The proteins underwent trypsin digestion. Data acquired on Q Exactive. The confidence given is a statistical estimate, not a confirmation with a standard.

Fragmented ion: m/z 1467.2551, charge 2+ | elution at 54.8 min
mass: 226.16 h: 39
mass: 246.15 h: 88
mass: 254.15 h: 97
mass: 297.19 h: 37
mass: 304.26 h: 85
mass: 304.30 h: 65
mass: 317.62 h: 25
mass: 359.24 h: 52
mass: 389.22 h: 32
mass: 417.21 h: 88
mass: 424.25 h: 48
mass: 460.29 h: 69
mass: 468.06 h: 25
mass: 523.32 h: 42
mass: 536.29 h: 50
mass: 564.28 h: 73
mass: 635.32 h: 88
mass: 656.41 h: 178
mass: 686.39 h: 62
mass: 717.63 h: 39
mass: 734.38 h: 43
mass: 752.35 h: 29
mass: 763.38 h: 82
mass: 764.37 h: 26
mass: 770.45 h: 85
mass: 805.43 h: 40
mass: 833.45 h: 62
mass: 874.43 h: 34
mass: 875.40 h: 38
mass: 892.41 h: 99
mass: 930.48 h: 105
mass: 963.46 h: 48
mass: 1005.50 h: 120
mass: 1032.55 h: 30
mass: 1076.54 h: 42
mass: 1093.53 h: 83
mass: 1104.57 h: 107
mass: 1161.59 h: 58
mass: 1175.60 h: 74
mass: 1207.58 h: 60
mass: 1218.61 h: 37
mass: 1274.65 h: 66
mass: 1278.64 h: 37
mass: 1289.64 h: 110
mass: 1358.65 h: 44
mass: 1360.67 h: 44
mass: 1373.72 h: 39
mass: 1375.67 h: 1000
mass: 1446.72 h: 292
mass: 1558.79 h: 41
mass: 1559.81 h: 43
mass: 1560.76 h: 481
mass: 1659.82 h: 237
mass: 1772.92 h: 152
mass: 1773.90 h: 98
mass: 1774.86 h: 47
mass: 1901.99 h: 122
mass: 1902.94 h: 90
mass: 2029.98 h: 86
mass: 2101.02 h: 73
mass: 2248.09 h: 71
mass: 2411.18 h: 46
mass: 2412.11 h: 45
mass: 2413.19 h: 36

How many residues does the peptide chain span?
It contains 27 residues.

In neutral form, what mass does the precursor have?
Using (m/z − 1.00728) × 2, the mass is 2932.496 Da.

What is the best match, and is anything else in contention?
VVAPGVYFAQELVNAPANYC(+57.02)NPVTLAR, confident, 99%

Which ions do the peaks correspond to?
246.15 is y2+; 254.15 is int. PGV; 359.24 is y3+; 417.21 is int. PGVY; 424.25 is b5+; 460.29 is y4+; 523.32 is b6+; 564.28 is int. PGVYF; 635.32 is int. PGVYFA; 656.41 is y6+; 686.39 is b7+; 770.45 is y7+; 833.45 is b8+; 930.48 is y8+; 1032.55 is b10+; 1093.53 is y9+; 1161.59 is b11+; 1207.58 is y10+; 1278.64 is y11+; 1358.65 is y12-NH3+; 1373.72 is b13+; 1375.67 is y12+; 1446.72 is y13+; 1560.76 is y14+; 1659.82 is y15+; 1772.92 is y16+; 2029.98 is y18+; 2101.02 is y19+; 2248.09 is y20+; 2411.18 is y21+

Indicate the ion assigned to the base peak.
The annotation at m/z 1375.67 is y12+, which stands for the last 12 residues (PANYCNPVTLAR), charge 1+.

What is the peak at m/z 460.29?
For m/z 460.29, the assignment is y4+: the last 4 residues (TLAR), charge 1+.